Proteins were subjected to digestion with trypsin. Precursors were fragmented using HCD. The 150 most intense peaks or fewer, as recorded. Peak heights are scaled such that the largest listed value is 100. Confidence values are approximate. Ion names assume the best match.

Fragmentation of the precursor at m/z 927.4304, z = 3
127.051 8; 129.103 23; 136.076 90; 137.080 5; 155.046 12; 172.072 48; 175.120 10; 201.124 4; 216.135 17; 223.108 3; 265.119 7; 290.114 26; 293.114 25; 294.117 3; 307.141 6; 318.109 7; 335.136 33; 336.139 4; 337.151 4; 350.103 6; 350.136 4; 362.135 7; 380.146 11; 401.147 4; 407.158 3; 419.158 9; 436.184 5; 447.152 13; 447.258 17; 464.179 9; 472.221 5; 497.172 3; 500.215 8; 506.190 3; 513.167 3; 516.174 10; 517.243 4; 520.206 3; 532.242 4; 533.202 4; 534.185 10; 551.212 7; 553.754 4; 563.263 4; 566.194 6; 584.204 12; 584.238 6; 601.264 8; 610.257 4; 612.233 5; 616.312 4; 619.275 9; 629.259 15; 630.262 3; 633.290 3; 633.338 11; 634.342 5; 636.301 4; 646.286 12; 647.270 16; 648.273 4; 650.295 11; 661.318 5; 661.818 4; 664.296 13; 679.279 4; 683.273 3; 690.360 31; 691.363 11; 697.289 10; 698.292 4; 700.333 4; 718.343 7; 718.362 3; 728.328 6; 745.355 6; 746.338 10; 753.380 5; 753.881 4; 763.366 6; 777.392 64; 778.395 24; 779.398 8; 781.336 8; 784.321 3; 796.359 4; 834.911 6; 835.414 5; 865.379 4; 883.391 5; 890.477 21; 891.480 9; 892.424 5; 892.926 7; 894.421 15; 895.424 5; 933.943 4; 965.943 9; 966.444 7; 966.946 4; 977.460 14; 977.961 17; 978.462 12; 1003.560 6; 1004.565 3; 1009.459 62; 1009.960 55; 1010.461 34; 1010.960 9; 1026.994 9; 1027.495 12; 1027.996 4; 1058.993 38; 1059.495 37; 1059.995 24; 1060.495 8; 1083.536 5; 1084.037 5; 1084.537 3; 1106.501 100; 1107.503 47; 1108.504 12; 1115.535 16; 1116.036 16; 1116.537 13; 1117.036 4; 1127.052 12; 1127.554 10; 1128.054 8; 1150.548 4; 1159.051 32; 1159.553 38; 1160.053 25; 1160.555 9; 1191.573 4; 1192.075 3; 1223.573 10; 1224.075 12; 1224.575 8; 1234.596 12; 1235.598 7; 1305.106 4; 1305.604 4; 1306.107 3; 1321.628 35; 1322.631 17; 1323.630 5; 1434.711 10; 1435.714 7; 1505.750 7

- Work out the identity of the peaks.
  136.076 immonium Y
137.080 immonium Y isotope
155.046 b2-NH3
172.072 b2
175.120 y1
201.124 SL internal
216.135 SK internal
265.119 YE-CO internal
293.114 YE internal
294.117 YE internal isotope
307.141 a3
318.109 b3-NH3
335.136 b3
336.139 b3 isotope
350.103 SM(ox)D internal
350.136 DYA internal
362.135 YES-H2O internal
380.146 YES internal
407.158 NYE internal
436.184 a4
447.152 b4-NH3
464.179 b4
497.172 M(ox)DYA internal
513.167 SM(ox)DY internal
533.202 b5-H2O
534.185 b5-NH3
551.212 b5
553.754 y9(2+)
563.263 y4
636.301 a6
646.286 b6-H2O
647.270 b6-NH3
648.273 b6-NH3 isotope
650.295 y5
661.318 y11(2+)
661.818 y11(2+) isotope
664.296 b6
745.355 b7-H2O
746.338 b7-NH3
753.380 y13(2+)
753.881 y13(2+) isotope
763.366 b7
781.336 y6
834.911 y14(2+)
835.414 y14(2+) isotope
892.424 y15(2+)
892.926 y15(2+) isotope
894.421 y7
895.424 y7 isotope
933.943 y16-CH4SO(2+)
965.943 y16(2+)
966.444 y16(2+) isotope
966.946 y16(2+) 2nd isotope
1026.994 y18-CH4SO(2+)
1027.495 y18-CH4SO(2+) isotope
1027.996 y18-CH4SO(2+) 2nd isotope
1058.993 y18(2+)
1059.495 y18(2+) isotope
1059.995 y18(2+) 2nd isotope
1060.495 y18(2+) 3rd isotope
1083.536 y19-CH4SO(2+)
1084.037 y19-CH4SO(2+) isotope
1084.537 y19-CH4SO(2+) 2nd isotope
1106.501 y9
1107.503 y9 isotope
1108.504 y9 2nd isotope
1115.535 y19(2+)
1116.036 y19(2+) isotope
1116.537 y19(2+) 2nd isotope
1117.036 y19(2+) 3rd isotope
1127.052 y20-CH4SO(2+)
1127.554 y20-CH4SO(2+) isotope
1128.054 y20-CH4SO(2+) 2nd isotope
1159.051 y20(2+)
1159.553 y20(2+) isotope
1160.053 y20(2+) 2nd isotope
1160.555 y20(2+) 3rd isotope
1191.573 y21-CH4SO(2+)
1192.075 y21-CH4SO(2+) isotope
1223.573 y21(2+)
1224.075 y21(2+) isotope
1224.575 y21(2+) 2nd isotope
1234.596 y10
1235.598 y10 isotope
1305.106 y22(2+)
1305.604 y22(2+) isotope
1306.107 y22(2+) 2nd isotope
1321.628 y11
1322.631 y11 isotope
1323.630 y11 2nd isotope
1434.711 y12
1435.714 y12 isotope
1505.750 y13

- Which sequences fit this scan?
  #1 GNYESLVSM(ox)DYAISKPDLMSQMER, 99%

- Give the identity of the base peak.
  mz=1106.501; ion=y9; description=the last 9 residues (PDLMSQMER), charge 1+

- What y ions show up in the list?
  y1, y4, y5, y6, y7, y9, y10, y11, y12, y13, y14, y15, y16, y18, y19, y20, y21 and y22.

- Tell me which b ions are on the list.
  b2, b3, b4, b5, b6 and b7.